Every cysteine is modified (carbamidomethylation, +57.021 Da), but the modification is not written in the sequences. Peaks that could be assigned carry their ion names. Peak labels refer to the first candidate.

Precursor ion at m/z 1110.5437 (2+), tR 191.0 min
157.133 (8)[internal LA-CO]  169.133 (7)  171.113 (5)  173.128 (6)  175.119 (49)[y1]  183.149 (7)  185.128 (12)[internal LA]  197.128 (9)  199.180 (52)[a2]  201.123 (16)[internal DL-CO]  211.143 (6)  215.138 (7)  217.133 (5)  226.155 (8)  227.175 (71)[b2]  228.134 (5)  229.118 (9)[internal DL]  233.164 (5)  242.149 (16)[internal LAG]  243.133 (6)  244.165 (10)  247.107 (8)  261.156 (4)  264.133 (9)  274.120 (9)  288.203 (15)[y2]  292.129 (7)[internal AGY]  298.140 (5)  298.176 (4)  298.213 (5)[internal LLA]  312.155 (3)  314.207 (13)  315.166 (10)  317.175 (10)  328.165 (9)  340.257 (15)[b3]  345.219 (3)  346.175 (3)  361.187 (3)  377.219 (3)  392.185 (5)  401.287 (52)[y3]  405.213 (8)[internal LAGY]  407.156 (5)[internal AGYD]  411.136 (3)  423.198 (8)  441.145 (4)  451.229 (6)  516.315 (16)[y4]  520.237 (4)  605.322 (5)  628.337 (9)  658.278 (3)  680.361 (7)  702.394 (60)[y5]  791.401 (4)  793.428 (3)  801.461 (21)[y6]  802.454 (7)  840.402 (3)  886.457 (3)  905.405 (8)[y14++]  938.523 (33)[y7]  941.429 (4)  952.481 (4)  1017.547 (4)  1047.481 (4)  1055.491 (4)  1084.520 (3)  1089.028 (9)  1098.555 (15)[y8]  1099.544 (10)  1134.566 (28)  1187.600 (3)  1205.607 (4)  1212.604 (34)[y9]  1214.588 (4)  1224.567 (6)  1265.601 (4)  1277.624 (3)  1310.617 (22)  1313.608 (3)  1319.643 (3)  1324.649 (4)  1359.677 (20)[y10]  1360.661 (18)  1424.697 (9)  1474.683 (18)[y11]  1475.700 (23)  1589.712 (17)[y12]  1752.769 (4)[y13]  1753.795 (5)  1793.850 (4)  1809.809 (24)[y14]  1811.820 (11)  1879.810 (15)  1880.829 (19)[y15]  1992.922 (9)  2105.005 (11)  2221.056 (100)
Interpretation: LLLAGYDDFNCHVWDLLR
Confidence: high
Elemental formula: C102H150N26O28S | Share of listed intensity explained: 52% | Bonds covered: 16 of 17 | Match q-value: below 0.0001 | From protein: Putative guanine nucleotide-binding protein beta 1, 4 (G protein beta1, 4) (G4VTR5) | Location: 318-335 | Neutral mass: 2219.073 Da | Order taken from the database: none

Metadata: Sample species: Schistosoma mansoni. Experimental condition: material: male posterior third (back end); time: adult, 45 days after mouse infection; sex: male. The proteins underwent trypsin digestion.